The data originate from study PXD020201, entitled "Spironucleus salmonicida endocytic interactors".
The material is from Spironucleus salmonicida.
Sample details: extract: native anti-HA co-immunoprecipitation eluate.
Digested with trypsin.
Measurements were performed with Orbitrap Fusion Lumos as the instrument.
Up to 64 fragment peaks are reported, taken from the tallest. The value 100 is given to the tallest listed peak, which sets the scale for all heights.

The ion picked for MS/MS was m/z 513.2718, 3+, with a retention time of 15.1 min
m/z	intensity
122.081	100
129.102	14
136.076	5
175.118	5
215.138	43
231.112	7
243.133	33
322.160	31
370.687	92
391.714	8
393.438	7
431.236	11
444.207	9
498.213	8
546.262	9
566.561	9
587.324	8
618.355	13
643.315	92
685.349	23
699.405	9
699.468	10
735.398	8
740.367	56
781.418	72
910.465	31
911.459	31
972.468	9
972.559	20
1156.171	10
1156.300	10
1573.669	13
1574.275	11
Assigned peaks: 175.12 is y1+, 322.16 is y5++, 370.69 is y6++, 431.24 is y3+, 444.21 is DKEA internal, 546.26 is y4+, 643.32 is y5+, 685.35 is b6+, 740.37 is y6+
First choice: IQDKEAIPPDQQR
ID confidence: 0.99
Other contenders: -
Formula: C65H108N20O23 | Precursor error: +2.6 ppm | Backbone bonds with an ion: 6 of 12 | Measured neutral mass: 1536.794 Da